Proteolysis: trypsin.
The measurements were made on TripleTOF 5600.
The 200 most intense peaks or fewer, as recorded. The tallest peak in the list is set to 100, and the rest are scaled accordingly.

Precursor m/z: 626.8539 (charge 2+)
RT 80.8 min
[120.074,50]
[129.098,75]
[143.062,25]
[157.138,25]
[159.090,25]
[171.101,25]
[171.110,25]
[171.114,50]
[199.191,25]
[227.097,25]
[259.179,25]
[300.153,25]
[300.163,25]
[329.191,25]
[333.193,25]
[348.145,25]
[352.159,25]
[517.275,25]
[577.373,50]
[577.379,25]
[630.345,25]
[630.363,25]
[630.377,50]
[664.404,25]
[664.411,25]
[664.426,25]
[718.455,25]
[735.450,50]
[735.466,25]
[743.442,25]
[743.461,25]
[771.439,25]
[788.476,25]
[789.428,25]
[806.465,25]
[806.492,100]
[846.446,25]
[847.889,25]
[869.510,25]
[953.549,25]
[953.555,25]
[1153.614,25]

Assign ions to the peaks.
577.373 = y5, 664.404 = y6 +S, 735.450 = y7 +A, 806.465 = y8 +A, 953.549 = y9 +F, 1153.614 = y11 +AE, 171.114 = b2 +VA, 300.153 = b3 +E, 846.446 = b9, 788.476 = y8-H2O

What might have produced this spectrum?
VAEFAASGLLFK (prob. 99%)

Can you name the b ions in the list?
b2, b3 and b9.